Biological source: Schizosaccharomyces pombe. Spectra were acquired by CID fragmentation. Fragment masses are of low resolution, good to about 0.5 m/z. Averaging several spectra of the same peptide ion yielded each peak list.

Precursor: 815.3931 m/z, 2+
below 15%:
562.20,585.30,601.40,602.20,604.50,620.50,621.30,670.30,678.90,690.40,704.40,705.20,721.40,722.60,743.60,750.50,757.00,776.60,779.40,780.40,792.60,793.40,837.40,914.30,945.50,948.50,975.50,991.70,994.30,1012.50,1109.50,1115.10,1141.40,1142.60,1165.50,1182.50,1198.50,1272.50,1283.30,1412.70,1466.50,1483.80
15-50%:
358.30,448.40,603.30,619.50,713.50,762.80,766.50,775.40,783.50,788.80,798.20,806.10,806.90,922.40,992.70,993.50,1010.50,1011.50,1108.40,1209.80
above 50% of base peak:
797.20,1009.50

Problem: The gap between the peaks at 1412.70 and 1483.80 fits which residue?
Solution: The match is alanine (A): gap 71.10, residue mass 71.04.

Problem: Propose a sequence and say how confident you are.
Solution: VSSFTVSM(+15.99)GVGNTEAK (prob. 0.99)

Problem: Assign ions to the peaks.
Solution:
y4	448.40
y5	562.20
y6-H2O	601.40
b6-H2O	603.30
y6	619.50
y6 M+1	620.50
b6	621.30
y13^2+	678.90
b7-H2O	690.40
y8	775.40
y8 M+1	776.60
prec-H2O^2+	806.10
b8-H2O	837.40
y9	922.40
b10-H2O	993.50
y10	1009.50
y10 M+1	1010.50
y11	1108.40
y11 M+1	1109.50
b12-NH3	1165.50
b12	1182.50
y12	1209.80
b14	1412.70
b15	1483.80

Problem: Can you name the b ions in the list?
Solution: b6, b12, b14 and b15.